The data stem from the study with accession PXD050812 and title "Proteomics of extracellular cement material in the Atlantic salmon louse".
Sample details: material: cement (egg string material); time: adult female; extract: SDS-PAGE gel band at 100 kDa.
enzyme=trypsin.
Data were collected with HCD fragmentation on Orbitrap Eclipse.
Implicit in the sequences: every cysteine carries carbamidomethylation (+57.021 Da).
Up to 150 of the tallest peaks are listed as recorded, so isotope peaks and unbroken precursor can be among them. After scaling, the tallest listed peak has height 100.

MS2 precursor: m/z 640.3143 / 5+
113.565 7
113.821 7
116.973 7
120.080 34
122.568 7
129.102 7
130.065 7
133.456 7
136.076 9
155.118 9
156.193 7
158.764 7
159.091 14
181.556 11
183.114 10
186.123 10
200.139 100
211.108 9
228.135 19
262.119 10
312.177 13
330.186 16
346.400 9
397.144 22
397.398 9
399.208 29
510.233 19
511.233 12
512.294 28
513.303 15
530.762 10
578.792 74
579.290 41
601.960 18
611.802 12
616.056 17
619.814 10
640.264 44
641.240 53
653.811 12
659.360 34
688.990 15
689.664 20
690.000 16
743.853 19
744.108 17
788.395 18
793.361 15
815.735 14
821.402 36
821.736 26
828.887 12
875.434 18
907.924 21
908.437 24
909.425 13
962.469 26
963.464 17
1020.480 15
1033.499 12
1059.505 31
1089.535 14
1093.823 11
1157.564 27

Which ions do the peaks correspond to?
[(200.139, "a2"), (578.792, "y10++"), (579.290, "y10++ 13C"), (120.080, "Imm-F"), (659.360, "y5"), (1059.505, "y9"), (399.208, "y3"), (512.294, "y4"), (962.469, "y8"), (397.144, "int DSGH"), (228.135, "b2"), (788.395, "y6"), (601.960, "y16+++"), (875.434, "y7"), (330.186, "y5++"), (1020.480, "b9"), (688.990, "y18+++"), (513.303, "y4 13C"), (159.091, "Imm-W"), (1089.535, "y19++"), (312.177, "y2"), (828.887, "y15++"), (186.123, "int GK"), (262.119, "int NF"), (211.108, "b2-NH3")]

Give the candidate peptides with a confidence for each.
NLDSGHLPWINFFGKGEEPPSSEFLSHR (confidence 99%)

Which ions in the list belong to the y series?
y2, y3, y4, y5, y6, y7, y8, y9, y10, y15, y16, y18 and y19.

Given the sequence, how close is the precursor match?
m/z calculated: 640.3146. Resulting error: -0.5 ppm.